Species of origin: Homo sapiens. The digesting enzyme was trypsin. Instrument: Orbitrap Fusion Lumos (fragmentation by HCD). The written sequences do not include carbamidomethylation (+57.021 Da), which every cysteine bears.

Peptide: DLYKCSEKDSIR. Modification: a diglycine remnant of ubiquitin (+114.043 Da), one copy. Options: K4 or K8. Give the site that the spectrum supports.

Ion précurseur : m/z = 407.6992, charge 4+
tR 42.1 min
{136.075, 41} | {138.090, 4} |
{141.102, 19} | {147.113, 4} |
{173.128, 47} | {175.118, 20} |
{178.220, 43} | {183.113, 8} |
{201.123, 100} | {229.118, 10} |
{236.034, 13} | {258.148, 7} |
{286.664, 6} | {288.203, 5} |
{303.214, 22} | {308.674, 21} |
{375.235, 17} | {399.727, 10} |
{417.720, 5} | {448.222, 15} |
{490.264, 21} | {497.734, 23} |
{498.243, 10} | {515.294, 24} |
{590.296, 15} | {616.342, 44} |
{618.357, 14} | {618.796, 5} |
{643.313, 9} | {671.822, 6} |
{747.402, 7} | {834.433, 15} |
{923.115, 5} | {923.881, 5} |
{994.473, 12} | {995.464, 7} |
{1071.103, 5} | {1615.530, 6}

site: K4 | peptide: DLYK(gg)CSEKDSIR. y8^2+ at 497.734, y5 at 618.357 and y7 at 834.433 can be explained by K4 but not by K8.

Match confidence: high
Peak identities:
- 136.075: Y immonium
- 175.118: y1
- 201.123: a2
- 229.118: b2
- 288.203: y2
- 375.235: y3
- 417.720: y7^2+
- 490.264: y4
- 497.734: y8^2+
- 618.357: y5
- 618.796: y9^2+
- 747.402: y6
- 834.433: y7
- 994.473: y8